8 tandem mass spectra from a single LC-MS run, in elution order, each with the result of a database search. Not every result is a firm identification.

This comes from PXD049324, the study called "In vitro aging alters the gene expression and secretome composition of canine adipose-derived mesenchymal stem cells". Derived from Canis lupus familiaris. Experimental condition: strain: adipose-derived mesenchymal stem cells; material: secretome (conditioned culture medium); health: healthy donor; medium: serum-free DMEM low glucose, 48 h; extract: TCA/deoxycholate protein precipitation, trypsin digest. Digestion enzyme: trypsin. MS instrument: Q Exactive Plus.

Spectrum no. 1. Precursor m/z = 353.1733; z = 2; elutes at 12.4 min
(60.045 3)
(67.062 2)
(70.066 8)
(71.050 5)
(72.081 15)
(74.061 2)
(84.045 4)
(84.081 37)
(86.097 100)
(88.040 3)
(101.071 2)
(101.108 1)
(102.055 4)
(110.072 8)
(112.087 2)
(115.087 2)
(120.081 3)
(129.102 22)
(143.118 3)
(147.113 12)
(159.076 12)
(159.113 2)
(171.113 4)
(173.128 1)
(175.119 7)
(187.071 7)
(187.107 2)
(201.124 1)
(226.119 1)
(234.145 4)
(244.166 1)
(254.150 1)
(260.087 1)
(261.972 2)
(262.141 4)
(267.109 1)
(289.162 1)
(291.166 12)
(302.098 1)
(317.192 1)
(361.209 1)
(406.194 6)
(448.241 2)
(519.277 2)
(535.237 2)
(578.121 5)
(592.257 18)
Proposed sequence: LGEDGSK (strong)
Modified residues: none | Monoisotopic mass: 704.3341 Da
Fragment assignments: 147.113 (y1+), 234.145 (y2+), 291.166 (y3+), 406.194 (y4+), 535.237 (y5+), 592.257 (y6+), 171.113 (b2+), 129.102 (y1-H2O+), 143.118 (a2+), 159.076 (internal-GE-CO), 187.071 (internal-GE), 260.087 (internal-DGS), 302.098 (internal-GED), 60.045 (Imm-S), 84.045 (Imm-E-H2O), 84.081 (Imm-K-NH3), 86.097 (Imm-L/I), 88.040 (Imm-D), 101.108 (Imm-K), 102.055 (Imm-E)

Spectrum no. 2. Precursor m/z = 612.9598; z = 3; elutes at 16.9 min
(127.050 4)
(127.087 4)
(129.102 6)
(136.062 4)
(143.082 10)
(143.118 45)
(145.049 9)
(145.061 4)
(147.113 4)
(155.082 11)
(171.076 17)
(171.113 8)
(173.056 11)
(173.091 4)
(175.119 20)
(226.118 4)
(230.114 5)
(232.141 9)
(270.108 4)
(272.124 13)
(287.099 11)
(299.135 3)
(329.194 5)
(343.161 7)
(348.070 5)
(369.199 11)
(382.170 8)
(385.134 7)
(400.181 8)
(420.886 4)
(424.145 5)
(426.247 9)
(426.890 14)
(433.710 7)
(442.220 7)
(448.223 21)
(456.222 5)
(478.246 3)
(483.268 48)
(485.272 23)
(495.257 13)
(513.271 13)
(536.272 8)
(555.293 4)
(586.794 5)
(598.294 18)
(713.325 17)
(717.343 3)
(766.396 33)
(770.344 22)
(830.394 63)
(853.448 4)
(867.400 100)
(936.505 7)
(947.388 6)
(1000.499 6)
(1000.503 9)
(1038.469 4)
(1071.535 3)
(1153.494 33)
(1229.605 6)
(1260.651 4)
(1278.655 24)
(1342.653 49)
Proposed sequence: not identified

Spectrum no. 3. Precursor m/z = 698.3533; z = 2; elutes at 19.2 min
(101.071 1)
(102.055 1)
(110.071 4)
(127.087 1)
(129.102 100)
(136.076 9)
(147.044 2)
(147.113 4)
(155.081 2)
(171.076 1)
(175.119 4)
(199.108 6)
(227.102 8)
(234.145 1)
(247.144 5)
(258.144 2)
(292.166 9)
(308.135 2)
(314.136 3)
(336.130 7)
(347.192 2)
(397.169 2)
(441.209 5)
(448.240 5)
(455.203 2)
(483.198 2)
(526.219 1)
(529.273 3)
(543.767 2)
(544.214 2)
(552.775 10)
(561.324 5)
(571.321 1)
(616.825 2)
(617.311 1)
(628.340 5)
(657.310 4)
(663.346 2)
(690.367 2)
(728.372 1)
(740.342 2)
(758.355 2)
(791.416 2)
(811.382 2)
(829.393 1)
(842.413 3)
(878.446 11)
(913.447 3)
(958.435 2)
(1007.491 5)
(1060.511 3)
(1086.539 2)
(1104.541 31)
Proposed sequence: YKPESTELTAEK (very strong)
Modified residues: none | Monoisotopic mass: 1394.6929 Da
Fragment assignments: 147.113 (y1+), 347.192 (y3+), 448.240 (y4+), 561.324 (y5+), 690.367 (y6+), 791.416 (y7+), 878.446 (y8+), 1007.491 (y9+), 1104.541 (y10+), 552.775 (y10++), 616.825 (y11++), 292.166 (b2+), 129.102 (y1-H2O+), 258.144 (y2-H2O+), 1086.539 (y10-H2O+), 543.767 (y10-H2O++), 314.136 (internal-PES), 657.310 (internal-PESTEL), 102.055 (Imm-E), 136.076 (Imm-Y)

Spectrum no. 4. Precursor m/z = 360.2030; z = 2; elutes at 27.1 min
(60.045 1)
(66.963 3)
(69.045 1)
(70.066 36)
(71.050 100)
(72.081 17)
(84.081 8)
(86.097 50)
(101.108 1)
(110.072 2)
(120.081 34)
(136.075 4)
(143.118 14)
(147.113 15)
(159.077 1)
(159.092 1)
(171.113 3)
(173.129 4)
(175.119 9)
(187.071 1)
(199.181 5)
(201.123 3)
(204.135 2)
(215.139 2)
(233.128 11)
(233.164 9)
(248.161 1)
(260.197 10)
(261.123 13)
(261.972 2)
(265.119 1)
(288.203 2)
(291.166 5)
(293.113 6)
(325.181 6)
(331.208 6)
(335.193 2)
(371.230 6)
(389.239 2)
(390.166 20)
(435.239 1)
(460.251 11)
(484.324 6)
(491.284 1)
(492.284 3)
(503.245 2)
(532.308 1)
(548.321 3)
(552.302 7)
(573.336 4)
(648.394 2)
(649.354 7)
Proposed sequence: unassigned

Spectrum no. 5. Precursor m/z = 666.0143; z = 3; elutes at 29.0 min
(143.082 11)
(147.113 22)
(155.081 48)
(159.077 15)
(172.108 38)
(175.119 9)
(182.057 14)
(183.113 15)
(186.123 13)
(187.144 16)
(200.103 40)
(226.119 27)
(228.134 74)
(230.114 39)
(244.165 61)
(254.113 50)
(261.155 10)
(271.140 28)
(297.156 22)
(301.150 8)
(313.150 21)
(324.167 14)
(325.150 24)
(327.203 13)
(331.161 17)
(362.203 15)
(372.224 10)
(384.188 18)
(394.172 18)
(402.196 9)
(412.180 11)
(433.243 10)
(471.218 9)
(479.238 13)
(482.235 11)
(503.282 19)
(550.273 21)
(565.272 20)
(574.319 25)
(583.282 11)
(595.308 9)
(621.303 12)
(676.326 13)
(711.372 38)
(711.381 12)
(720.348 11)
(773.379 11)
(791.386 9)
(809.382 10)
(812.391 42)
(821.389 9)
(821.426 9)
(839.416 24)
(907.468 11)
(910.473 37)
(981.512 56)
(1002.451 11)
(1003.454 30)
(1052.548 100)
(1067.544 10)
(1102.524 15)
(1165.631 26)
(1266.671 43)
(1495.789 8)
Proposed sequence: unidentified

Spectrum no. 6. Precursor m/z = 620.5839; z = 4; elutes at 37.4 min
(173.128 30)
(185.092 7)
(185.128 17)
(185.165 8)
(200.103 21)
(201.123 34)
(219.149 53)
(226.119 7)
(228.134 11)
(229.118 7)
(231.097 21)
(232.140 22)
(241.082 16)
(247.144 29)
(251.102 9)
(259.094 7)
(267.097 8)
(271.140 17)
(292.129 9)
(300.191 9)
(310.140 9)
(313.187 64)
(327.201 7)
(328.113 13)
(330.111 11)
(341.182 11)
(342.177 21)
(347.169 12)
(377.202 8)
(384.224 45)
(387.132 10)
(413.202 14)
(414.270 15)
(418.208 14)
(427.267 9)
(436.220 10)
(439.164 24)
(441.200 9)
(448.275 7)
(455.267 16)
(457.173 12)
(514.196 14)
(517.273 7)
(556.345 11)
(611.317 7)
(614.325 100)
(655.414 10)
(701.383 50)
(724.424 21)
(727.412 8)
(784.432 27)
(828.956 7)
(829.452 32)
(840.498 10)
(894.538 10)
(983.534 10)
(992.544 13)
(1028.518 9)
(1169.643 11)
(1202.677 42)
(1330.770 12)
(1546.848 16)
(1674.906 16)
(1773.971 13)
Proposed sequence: no reliable match

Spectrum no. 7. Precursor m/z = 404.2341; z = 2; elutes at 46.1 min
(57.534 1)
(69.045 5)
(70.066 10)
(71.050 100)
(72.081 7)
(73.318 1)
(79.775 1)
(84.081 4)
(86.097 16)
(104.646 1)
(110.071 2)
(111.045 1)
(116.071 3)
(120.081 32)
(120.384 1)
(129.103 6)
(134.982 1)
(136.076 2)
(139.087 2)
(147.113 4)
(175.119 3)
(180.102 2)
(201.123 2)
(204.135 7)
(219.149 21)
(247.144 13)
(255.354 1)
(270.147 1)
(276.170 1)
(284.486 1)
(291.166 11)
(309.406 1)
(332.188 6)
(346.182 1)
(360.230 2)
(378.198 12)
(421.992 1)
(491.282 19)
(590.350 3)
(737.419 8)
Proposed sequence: none found

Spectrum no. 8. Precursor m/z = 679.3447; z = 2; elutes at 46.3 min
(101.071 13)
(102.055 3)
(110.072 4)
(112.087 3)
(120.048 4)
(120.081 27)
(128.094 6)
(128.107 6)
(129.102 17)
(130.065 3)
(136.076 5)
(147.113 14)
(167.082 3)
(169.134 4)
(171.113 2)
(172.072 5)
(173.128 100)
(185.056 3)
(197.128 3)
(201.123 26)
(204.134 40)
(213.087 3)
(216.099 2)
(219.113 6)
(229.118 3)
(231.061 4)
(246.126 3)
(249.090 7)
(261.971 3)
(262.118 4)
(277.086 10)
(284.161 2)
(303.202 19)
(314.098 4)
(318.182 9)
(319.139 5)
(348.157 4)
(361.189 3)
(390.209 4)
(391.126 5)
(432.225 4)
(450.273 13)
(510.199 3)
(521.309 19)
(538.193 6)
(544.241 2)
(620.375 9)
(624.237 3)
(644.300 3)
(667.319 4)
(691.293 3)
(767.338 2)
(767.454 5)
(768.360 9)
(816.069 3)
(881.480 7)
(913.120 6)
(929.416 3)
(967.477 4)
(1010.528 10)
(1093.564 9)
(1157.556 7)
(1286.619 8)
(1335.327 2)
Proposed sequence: unidentified